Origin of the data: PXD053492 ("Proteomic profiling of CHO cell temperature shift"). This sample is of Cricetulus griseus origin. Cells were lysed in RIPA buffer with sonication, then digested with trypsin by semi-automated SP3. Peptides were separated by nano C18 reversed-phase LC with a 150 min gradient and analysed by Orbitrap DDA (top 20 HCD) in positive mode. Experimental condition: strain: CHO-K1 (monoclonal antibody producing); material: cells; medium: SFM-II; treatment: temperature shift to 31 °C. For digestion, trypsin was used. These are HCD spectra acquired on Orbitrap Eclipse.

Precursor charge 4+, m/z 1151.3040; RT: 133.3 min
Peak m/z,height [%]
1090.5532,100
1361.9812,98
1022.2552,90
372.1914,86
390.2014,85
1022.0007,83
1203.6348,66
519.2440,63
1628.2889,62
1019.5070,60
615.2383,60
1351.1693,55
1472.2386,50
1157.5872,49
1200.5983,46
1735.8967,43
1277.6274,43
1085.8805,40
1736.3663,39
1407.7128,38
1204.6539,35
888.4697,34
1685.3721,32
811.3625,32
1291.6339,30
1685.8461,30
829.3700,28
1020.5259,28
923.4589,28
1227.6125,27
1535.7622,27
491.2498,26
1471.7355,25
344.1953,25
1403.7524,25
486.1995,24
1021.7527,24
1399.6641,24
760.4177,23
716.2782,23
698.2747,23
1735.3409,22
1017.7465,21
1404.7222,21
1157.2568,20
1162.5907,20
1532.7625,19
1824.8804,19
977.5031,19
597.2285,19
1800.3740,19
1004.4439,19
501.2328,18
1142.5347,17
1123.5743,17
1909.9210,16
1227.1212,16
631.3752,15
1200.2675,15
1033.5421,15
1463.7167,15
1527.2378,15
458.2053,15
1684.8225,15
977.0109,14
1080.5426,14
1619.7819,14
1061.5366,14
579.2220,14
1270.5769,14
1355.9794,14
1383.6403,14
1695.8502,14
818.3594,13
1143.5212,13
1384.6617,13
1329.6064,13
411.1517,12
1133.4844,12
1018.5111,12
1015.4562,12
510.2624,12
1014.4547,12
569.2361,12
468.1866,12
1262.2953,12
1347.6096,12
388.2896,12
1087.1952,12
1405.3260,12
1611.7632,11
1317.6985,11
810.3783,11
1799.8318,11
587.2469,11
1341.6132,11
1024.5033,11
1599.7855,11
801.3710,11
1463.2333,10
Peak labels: 372.1914 b3-H2O, 388.2896 y3, 390.2014 b3, 486.1995 internal PDSW, 491.2498 a4, 501.2328 b4-H2O, 510.2624 y8(2+), 519.2440 b4, 615.2383 internal PDSWE, 631.3752 y5, 760.4177 y6, 818.3594 b7, 888.4697 y7, 977.0109 y16(2+), 1004.4439 b8, 1019.5070 y8, 1033.5421 y17(2+), 1085.8805 y27(3+), 1090.5532 y9, 1123.5743 y28(3+), 1133.4844 b9, 1157.2568 y29(3+), 1157.5872 y29(3+) isotope, 1162.5907 y19(2+), 1200.2675 y30(3+), 1200.5983 y30(3+) isotope, 1203.6348 y10, 1227.1212 y20(2+), 1227.6125 y20(2+) isotope, 1262.2953 y31(3+), 1277.6274 y21(2+), 1329.6064 b11-H2O, 1347.6096 b11, 1351.1693 y22(2+), 1361.9812 y34(3+), 1403.7524 y12, 1407.7128 y23(2+), 1463.2333 y24-NH3(2+), 1471.7355 y24(2+), 1472.2386 y24(2+) isotope, 1527.2378 y25-NH3(2+), 1535.7622 y25(2+), 1599.7855 y26(2+), 1619.7819 y27-NH3(2+), 1628.2889 y27(2+), 1684.8225 y28(2+), 1695.8502 y14, 1735.3409 y29(2+), 1824.8804 y15
Sequence: EFLEPDSWETLGQQQLFTEEELKEYESIIAMQENELKK
Probability correct: 0.99
Formula: C205H313N47O71S
Theoretical neutral mass: 4601.2047 Da
Bonds covered: 27 of 37
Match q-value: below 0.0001
Order taken from the database: E1-L3, P5-S7, Y25-E26, S27-I28, N34-E35, L36-K38